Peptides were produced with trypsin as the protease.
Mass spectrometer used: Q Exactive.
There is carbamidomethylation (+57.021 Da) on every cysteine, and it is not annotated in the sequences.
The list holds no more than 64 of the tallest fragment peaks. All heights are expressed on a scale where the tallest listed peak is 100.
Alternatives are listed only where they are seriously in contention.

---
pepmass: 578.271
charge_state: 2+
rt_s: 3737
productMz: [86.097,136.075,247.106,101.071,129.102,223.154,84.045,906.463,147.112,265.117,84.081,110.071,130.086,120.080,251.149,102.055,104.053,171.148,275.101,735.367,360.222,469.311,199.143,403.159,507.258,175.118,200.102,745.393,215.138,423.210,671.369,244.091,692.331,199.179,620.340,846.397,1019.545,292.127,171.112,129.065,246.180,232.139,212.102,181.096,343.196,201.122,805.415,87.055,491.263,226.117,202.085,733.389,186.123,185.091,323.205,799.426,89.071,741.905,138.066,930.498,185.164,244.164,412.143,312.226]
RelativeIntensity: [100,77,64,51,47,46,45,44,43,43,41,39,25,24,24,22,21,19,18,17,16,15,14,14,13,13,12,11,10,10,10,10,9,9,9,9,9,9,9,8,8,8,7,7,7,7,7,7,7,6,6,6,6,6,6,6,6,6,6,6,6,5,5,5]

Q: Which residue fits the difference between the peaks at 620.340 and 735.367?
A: The distance between the peaks is 115.027, which fits the residue mass of aspartate (D), 115.027.

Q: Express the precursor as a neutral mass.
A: The calculation (m/z − 1.00728) × 2 returns 1154.527 Da.

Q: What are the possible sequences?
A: EYQDLM[+15.9949]NVK
Certainty: secure
Not ruled out: none

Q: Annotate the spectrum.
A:
84.045: imm E-18
84.081: imm K-17
86.097: imm L/I
87.055: imm N
101.071: imm Q
102.055: a1
104.053: imm M
129.102: y1-18
130.086: y1-17
136.075: imm Y
147.112: y1
246.180: y2
265.117: a2
275.101: b2-18
343.196: y3-17
360.222: y3
403.159: b3-18
423.210: y7-18^2
507.258: y4
620.340: y5
671.369: y6-64
735.367: y6
799.426: y7-64
846.397: y7-17

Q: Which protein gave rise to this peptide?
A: Cytoskeletal type II keratin 8 (A0A1S6JYS2), residues 403 to 411 (shared; other genes: 2).

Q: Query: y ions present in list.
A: y1, y2, y3, y4, y5 and y6.

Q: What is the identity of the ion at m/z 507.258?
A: m/z 507.258 is identified as y4, representing the last 4 residues (MNVK), charge 1+.